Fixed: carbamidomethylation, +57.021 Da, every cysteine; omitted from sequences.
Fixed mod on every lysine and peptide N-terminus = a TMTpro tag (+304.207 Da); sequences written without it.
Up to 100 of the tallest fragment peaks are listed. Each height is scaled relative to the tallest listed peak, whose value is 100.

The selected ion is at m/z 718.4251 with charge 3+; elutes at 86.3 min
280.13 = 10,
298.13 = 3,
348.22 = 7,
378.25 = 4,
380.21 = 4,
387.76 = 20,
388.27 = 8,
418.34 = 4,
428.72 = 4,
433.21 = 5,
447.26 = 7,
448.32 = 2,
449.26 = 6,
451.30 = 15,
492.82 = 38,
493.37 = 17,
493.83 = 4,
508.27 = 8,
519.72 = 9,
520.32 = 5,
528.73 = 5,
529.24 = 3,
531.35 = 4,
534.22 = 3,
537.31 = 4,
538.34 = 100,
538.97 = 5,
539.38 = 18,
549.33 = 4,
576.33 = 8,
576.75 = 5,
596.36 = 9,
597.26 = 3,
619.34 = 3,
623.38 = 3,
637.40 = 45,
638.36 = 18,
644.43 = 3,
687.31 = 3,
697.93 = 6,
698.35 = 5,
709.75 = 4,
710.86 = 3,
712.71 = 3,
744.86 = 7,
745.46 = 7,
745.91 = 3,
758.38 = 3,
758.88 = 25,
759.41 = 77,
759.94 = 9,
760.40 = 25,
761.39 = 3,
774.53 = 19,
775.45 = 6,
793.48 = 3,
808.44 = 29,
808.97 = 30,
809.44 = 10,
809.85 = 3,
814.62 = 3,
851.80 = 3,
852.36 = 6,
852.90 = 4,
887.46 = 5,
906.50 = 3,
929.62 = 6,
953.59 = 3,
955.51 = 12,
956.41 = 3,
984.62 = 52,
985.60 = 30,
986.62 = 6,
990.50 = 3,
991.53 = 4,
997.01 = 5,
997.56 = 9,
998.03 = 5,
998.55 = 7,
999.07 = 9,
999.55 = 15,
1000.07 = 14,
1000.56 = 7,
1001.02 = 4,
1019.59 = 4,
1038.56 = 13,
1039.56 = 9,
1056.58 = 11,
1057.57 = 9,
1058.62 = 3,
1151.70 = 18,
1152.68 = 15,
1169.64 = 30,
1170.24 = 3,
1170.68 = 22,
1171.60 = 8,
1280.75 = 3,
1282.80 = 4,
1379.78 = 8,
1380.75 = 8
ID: QYYPVTIPLHVSK (99%)
Modified residues: only the fixed ones
Calculated mass: 2152.2542 Da
Cleavages seen: 10 of 12
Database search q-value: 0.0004
Protein match: Raftlin (RFTN1, Q14699)
Residues: 294-306
Protein's organism: Homo sapiens
Interpreted peaks: 387.76 (y4^2), 451.30 (y1), 492.82 (y6^2), 538.34 (y2), 549.33 (y7^2), 576.33 (b7-H2O^2), 596.36 (b2), 597.26 (b2 isotope), 637.40 (y3), 638.36 (y3 isotope), 697.93 (y10^2), 758.88 (b10^2), 759.41 (b3), 774.53 (y4), 775.45 (y4 isotope), 808.44 (b11^2), 887.46 (y5), 955.51 (b5), 956.41 (b5 isotope), 984.62 (y6), 985.60 (y6 isotope), 1038.56 (b6-H2O), 1039.56 (b6-H2O isotope), 1056.58 (b6), 1057.57 (b6 isotope), 1169.64 (b7), 1379.78 (b9), 1380.75 (b9 isotope)

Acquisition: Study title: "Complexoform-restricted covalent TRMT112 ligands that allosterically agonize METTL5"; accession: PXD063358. Organism(s): Homo sapiens. Conditions of this sample: strain: Ramos; material: cells; extract: streptavidin enrichment of probe-labelled proteins (protein-directed ABPP); method: TMT multiplex, MS3, Orbitrap; multiplexed conditions: DMSO or competitors FWG-1A, FWG-1B, FWG-2A, FWG-2B (50 µM, 3 h) followed by alkyne probes FWG-3A, FWG-3B, FWG-4A, FWG-4B (10 µM, 1 h); fraction: 01. Digestion protease: trypsin. The spectra were recorded with CID fragmentation. Fragments were measured at unit resolution, so match them within 0.5 m/z.